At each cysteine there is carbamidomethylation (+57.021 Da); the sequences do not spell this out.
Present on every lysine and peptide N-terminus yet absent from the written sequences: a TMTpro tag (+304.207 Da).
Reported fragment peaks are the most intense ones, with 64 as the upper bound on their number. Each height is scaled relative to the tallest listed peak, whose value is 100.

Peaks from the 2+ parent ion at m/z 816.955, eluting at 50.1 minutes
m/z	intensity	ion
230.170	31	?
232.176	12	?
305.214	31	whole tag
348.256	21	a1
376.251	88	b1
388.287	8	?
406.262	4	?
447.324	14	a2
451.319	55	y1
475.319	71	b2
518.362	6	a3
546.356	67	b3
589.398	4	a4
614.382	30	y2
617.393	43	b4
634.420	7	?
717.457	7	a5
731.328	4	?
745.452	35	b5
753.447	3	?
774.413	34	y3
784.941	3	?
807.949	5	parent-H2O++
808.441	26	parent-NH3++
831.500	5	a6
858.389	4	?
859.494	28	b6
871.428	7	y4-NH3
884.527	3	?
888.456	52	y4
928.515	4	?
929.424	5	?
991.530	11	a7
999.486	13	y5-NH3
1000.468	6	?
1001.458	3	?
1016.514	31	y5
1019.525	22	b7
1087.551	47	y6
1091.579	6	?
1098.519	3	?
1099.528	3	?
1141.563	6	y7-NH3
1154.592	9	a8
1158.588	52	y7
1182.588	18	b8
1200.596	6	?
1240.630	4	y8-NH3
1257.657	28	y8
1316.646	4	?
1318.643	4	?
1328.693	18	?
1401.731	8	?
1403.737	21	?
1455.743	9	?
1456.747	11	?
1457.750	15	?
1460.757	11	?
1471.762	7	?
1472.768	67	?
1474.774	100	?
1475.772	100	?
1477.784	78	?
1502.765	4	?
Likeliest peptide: AVAAQNCYK
Confidence in the match: 99%
Chemical formula: C59[13C]14H119N15[15N]4O20S
Monoisotopic mass: 1631.8951 Da
Neutral mass: 1631.895 Da
Residues whose order the peaks leave open: none

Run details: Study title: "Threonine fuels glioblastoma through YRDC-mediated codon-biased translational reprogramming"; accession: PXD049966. This sample is of Homo sapiens origin. Experimental condition: strain: GSC456; material: glioblastoma stem cells; health: glioblastoma; fraction: 04. Proteolysis: trypsin. Mass spectrometer: Orbitrap Fusion Lumos. Fragmentation method: HCD.